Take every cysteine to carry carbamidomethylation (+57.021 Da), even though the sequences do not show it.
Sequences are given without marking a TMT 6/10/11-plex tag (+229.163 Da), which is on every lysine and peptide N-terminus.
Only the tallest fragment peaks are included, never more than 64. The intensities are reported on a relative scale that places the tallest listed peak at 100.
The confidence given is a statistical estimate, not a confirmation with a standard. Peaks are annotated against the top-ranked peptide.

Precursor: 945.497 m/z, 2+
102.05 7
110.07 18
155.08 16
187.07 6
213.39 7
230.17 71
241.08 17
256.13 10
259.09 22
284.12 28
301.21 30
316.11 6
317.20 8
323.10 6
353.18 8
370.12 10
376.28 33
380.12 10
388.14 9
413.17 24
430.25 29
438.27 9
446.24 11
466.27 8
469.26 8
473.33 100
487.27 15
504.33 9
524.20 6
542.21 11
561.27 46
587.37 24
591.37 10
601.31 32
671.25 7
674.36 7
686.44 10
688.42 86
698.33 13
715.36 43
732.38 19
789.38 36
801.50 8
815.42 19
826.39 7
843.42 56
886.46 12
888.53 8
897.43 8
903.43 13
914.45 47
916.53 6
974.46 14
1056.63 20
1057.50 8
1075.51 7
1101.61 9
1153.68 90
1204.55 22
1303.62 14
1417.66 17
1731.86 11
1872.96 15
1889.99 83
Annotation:
m/z 102.05: Imm-E
m/z 230.17: intact tag
m/z 317.20: b1
m/z 376.28: y1
m/z 446.24: b2
m/z 473.33: y2
m/z 561.27: b3
m/z 587.37: y3
m/z 674.36: b4
m/z 686.44: y4
m/z 789.38: b5
m/z 903.43: b6
m/z 916.53: y6
m/z 974.46: b7
m/z 1057.50: b8-H2O
m/z 1075.51: b8
m/z 1101.61: y8
m/z 1204.55: b9
m/z 1303.62: b10
m/z 1417.66: b11
m/z 1889.99: precursor
Possible identities: {"SEDLDNATEVNPK": 0.99}
Matched intensity: 40%
Protein's organism: Homo sapiens
Measured neutral mass: 1888.979 Da

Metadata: Species: Homo sapiens. Biopsies lysed in 8 M urea, homogenized, reduced/alkylated, trypsin digested, TMT-11plex labelled and pooled; offline reverse-phase fractionation (discovery cohort); TiO2 phosphopeptide enrichment; Easy nLC 1200 nanoflow LC on Q Exactive HF-X, HCD; MaxQuant search. Sample conditions: material: esophageal biopsy; multiplexed: Barrett's esophagus, paired adjacent normal and non-Barrett's control biopsies. Digestion was done with trypsin. The data come from Q Exactive HF-X. The peak lists were processed by MaxQuant, which moves fragments of known charge to their 1+ m/z.